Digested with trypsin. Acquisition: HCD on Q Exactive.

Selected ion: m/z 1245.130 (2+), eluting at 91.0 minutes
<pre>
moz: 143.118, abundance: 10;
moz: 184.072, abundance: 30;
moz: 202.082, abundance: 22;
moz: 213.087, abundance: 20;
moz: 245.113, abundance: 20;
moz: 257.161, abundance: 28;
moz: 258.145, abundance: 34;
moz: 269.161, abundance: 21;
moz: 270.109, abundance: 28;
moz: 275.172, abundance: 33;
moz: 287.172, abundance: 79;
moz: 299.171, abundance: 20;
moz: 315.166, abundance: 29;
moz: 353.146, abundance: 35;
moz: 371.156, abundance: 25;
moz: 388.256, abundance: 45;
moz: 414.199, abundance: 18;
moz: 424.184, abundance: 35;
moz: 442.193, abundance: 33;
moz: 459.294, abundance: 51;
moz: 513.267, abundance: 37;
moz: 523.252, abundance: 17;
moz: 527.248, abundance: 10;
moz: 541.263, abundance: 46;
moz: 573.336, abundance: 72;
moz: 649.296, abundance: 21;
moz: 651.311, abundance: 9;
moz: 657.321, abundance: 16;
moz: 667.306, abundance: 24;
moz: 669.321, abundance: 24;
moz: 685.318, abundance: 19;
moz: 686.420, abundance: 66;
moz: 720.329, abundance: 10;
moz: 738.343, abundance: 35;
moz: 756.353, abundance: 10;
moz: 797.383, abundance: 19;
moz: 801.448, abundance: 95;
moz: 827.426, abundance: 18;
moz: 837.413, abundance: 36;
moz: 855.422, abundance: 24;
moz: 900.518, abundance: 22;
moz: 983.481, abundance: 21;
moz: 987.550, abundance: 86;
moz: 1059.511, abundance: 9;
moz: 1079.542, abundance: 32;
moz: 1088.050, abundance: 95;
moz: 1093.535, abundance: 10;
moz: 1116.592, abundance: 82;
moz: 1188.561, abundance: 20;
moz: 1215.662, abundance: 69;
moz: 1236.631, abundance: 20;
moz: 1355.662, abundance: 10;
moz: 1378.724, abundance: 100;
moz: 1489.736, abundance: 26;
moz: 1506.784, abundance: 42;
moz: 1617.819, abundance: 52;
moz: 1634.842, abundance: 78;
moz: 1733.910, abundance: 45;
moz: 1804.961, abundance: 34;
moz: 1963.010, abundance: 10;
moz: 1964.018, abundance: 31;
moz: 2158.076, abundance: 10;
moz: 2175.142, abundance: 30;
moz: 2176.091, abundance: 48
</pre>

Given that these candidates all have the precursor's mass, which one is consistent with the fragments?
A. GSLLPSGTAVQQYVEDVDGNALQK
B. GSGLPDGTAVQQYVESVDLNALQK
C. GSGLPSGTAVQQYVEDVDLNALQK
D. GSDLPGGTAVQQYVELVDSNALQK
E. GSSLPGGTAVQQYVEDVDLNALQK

B, sequence GSGLPDGTAVQQYVESVDLNALQK. Matched b and y ion counts: 5 for A, 24 for B, 12 for C, 18 for D and 9 for E.

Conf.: 99%
Assigned peaks: 275.172 (y2+); 388.256 (y3+); 459.294 (y4+); 573.336 (y5+); 686.420 (y6+); 801.448 (y7+); 900.518 (y8+); 987.550 (y9+); 1116.592 (y10+); 1215.662 (y11+); 1378.724 (y12+); 1506.784 (y13+); 1634.842 (y14+); 1733.910 (y15+); 1804.961 (y16+); 1963.010 (y18+); 1088.050 (y20++); 202.082 (b3+); 315.166 (b4+); 527.248 (b6+); 685.318 (b8+); 756.353 (b9+); 855.422 (b10+); 983.481 (b11+); 257.161 (y2-H2O+); 258.145 (y2-NH3+); 1617.819 (y14-NH3+); 2158.076 (y20-NH3+); 1079.542 (y20-NH3++); 184.072 (b3-H2O+); 667.306 (b8-H2O+); 738.343 (b9-H2O+); 837.413 (b10-H2O+); 1093.535 (b12-H2O+); 1355.662 (b14-H2O+); 287.172 (a4+); 657.321 (a8+); 827.426 (a10+); 213.087 (int PD); 270.109 (int PDG); 299.171 (int AVQ); 371.156 (int PDGT); 414.199 (int DLNA); 442.193 (int PDGTA); 541.263 (int PDGTAV)